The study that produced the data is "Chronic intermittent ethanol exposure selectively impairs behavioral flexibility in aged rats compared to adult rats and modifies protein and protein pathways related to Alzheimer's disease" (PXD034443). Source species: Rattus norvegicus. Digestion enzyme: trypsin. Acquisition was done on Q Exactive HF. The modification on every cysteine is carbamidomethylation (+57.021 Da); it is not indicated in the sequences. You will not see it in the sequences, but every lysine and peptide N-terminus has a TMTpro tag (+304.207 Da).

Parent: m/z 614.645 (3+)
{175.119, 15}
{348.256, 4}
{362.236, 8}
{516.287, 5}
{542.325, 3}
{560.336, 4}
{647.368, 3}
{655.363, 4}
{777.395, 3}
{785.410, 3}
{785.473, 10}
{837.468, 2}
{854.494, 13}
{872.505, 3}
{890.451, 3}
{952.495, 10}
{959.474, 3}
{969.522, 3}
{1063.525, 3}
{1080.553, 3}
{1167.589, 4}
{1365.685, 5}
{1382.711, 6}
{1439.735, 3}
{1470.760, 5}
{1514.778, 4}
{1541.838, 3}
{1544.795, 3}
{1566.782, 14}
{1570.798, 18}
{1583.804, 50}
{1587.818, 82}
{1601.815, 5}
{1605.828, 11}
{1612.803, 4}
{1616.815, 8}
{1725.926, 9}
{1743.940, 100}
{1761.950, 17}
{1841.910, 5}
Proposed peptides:
- GPTSQDS[Phospho]IRNQVR 0.99
Bonds covered: 7 of 12 | Neutral mass: 1840.913 Da | Order not shown by the fragments: P2-T3, Q5-D6, I8-R9, N10-V12
Marked peaks: 175.119 [y1], 854.494 [y7-H3PO4], 785.473 [y6], 362.236 [b1], 1382.711 [y12-H3PO4], 1841.910 [precursor], 516.287 [y4], 1470.760 [b11-H3PO4], 560.336 [b3], 655.363 [y5-NH3], 890.451 [b6], 785.410 [b12-H3PO4^2+], 969.522 [y8-H3PO4], 647.368 [b4], 542.325 [b3-H2O], 959.474 [b7-H3PO4]